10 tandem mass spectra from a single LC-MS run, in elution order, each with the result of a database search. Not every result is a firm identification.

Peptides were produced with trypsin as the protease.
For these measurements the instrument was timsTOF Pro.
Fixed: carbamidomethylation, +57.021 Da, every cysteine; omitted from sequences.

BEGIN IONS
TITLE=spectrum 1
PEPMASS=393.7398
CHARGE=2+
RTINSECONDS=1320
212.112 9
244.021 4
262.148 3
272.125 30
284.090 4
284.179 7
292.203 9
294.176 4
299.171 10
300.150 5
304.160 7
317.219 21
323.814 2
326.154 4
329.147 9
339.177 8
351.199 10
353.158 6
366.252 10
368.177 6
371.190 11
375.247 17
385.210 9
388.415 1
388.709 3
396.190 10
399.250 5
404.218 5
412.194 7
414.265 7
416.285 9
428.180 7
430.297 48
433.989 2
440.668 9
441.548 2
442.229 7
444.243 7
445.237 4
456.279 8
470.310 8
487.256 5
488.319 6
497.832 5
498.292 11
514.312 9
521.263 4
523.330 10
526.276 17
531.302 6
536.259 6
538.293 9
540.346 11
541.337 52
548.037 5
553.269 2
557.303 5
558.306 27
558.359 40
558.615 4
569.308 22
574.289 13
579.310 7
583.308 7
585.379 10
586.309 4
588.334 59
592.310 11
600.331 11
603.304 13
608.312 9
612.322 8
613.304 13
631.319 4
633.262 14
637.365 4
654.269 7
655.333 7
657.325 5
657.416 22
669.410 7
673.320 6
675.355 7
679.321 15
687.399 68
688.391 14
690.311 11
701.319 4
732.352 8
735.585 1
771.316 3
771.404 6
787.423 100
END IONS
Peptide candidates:
1. VVGDVIGK (prob. 0.50)
2. something unlisted (prob. 0.50)
Peak annotations: [(317.219, "y3+"), (371.190, "b4+"), (416.285, "y4+"), (588.334, "y6+"), (687.399, "y7+")]

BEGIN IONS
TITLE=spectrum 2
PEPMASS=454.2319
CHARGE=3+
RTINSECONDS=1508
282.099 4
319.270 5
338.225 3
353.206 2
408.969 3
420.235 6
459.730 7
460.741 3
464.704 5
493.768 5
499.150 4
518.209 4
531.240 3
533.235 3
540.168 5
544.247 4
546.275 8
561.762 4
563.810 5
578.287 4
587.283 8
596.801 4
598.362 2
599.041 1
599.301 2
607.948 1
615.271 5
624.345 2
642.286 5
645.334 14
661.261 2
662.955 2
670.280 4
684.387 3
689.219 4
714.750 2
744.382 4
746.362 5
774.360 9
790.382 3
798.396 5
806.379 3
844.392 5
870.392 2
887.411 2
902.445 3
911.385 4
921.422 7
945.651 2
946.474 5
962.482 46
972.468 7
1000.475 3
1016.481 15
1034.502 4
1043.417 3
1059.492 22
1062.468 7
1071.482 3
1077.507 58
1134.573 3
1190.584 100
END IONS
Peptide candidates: unknown

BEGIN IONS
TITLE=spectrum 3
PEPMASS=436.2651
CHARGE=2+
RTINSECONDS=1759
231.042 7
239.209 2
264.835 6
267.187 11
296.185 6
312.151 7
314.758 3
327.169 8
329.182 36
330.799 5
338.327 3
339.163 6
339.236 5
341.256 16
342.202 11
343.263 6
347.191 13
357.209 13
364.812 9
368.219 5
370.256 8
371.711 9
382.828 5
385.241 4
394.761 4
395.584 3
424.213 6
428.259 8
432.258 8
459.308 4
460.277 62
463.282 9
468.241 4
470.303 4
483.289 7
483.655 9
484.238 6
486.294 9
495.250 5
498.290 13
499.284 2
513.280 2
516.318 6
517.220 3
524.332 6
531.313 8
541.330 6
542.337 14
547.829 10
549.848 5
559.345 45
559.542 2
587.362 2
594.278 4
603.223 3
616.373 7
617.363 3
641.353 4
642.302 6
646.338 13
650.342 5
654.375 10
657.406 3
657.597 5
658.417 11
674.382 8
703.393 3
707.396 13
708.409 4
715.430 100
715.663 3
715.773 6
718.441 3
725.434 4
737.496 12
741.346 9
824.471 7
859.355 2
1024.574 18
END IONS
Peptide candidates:
1. GVGVVIEAK (prob. 0.95)
Modifications: none
Theoretical neutral mass: 870.5175 Da
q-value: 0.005
Peak annotations: [(329.182, "y3-H2O+"), (342.202, "int(VIE)"), (347.191, "y3+"), (460.277, "y4+"), (541.330, "y5-H2O+"), (559.345, "y5+"), (654.375, "b7+"), (658.417, "y6+"), (707.396, "b8-H2O+"), (715.430, "y7+")]

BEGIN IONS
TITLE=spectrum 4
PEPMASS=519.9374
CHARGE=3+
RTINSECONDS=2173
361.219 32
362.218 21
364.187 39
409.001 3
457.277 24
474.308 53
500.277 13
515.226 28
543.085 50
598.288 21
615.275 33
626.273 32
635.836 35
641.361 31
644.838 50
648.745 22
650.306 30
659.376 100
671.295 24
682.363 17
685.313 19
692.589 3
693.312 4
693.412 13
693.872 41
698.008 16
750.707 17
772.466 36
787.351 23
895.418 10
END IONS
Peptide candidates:
1. ATPDKDSALGQLSVR (prob. 0.80)
2. something unlisted (prob. 0.20)
Peak annotations: [(361.219, "y3+"), (457.277, "y4-NH3+"), (474.308, "y4+"), (635.836, "y12-H2O++"), (641.361, "y6-H2O+"), (644.838, "y12++"), (659.376, "y6+"), (772.466, "y7+")]

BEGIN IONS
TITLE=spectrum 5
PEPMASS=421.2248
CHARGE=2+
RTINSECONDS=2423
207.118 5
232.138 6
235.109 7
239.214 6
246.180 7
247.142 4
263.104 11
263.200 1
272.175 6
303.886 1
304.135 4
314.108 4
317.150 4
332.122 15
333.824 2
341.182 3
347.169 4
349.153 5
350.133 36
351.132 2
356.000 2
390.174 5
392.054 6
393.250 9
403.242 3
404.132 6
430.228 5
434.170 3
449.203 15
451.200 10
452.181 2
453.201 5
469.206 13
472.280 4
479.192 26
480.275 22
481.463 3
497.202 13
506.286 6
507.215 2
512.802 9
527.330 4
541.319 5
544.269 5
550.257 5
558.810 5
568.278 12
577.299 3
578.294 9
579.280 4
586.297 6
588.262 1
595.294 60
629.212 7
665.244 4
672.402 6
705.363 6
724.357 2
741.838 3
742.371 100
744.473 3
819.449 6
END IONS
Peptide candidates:
1. VFDSFVK (prob. 0.75)
2. something unlisted (prob. 0.25)
Peak annotations: [(246.180, "y2+"), (247.142, "b2+"), (332.122, "int(FDS-H2O)"), (350.133, "int(FDS)"), (393.250, "y3+"), (449.203, "b4+"), (480.275, "y4+"), (497.202, "int(FDSF)"), (577.299, "y5-H2O+"), (595.294, "y5+"), (724.357, "y6-H2O+"), (742.371, "y6+")]

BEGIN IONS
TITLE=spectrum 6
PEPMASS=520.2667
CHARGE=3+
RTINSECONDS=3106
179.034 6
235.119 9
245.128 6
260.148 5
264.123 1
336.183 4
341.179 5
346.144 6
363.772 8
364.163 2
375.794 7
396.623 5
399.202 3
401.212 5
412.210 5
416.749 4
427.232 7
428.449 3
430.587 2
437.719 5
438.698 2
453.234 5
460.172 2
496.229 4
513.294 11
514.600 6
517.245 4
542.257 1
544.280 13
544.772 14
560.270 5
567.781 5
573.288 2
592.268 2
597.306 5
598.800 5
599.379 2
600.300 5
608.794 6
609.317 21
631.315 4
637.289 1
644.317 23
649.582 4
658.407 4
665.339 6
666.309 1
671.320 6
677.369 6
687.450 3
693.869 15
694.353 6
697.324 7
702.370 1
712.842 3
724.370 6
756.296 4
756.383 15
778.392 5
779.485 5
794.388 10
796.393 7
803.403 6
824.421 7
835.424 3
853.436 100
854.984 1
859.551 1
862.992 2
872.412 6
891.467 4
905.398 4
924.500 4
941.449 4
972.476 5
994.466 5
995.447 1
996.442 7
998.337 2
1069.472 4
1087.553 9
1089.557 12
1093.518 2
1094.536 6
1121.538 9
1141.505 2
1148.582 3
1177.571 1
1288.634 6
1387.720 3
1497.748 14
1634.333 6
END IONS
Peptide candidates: unidentified

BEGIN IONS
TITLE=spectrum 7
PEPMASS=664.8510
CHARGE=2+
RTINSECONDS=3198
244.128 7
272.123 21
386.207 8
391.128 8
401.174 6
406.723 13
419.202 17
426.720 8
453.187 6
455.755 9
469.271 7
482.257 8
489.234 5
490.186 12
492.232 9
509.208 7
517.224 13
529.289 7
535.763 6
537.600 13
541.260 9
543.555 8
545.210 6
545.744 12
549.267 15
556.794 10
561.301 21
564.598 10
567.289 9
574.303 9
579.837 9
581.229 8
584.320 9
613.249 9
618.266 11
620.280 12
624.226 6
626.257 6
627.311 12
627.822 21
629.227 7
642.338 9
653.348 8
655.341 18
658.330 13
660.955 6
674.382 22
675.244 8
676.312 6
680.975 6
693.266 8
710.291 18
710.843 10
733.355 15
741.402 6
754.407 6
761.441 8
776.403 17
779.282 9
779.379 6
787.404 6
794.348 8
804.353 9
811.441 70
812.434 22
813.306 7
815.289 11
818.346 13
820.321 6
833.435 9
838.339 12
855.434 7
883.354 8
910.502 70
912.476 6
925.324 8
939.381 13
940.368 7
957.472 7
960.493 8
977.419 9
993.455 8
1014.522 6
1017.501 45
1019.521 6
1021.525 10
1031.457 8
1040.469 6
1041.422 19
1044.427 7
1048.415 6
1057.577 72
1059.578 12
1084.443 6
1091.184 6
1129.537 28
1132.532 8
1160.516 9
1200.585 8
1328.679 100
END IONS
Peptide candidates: unknown

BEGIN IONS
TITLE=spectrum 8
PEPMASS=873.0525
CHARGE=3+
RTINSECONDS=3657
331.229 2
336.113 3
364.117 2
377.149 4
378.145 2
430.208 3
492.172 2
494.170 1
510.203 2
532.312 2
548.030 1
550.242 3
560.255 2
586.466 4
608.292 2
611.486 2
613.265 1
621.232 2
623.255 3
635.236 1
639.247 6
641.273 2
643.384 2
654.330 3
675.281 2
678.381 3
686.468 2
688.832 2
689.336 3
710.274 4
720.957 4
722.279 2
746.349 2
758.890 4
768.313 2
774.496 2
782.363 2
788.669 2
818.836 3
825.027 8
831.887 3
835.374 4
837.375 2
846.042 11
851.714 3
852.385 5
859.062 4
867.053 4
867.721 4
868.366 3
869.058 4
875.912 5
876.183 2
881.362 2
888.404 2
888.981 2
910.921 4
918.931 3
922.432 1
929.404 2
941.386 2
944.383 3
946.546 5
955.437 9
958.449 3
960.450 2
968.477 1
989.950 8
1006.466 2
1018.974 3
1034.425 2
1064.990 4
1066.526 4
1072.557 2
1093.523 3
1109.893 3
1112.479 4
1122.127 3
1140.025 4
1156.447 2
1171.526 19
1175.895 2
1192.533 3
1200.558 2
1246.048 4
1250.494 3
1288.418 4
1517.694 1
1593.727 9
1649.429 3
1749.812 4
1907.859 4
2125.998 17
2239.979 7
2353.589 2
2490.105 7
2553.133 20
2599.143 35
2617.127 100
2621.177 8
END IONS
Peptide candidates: not identified

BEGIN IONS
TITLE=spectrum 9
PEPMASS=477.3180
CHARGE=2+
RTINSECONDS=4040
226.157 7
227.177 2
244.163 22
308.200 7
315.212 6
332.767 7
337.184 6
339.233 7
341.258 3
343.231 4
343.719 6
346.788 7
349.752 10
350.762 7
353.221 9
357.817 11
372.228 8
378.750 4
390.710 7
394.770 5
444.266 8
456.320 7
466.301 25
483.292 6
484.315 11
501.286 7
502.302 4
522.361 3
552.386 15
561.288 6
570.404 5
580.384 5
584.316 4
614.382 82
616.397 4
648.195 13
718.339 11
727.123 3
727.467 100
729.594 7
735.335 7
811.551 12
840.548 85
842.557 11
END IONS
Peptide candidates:
1. ILLLGSLPK (prob. 0.60)
2. something unlisted (prob. 0.40)
Peak annotations: [(227.177, "b2+"), (244.163, "y2+"), (483.292, "y5-H2O+"), (614.382, "y6+"), (727.467, "y7+"), (840.548, "y8+")]

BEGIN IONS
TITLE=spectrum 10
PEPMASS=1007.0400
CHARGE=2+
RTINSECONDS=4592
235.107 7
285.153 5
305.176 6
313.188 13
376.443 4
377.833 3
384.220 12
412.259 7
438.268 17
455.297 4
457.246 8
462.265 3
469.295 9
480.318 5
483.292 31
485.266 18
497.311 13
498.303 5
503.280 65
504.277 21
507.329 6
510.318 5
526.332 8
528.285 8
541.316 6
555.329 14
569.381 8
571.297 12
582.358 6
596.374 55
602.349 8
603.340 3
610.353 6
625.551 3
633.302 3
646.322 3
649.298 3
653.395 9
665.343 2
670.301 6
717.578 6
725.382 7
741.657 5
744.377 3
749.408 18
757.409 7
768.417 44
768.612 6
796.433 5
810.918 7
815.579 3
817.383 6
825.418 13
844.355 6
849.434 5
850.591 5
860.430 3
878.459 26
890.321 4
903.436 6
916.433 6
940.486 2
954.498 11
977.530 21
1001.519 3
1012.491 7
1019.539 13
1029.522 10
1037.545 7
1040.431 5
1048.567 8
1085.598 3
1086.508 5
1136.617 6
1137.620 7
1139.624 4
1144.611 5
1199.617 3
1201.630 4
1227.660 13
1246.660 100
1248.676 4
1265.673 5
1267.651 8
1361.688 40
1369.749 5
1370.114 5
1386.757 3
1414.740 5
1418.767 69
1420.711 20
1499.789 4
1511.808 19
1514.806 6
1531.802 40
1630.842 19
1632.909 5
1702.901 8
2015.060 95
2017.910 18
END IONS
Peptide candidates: unidentified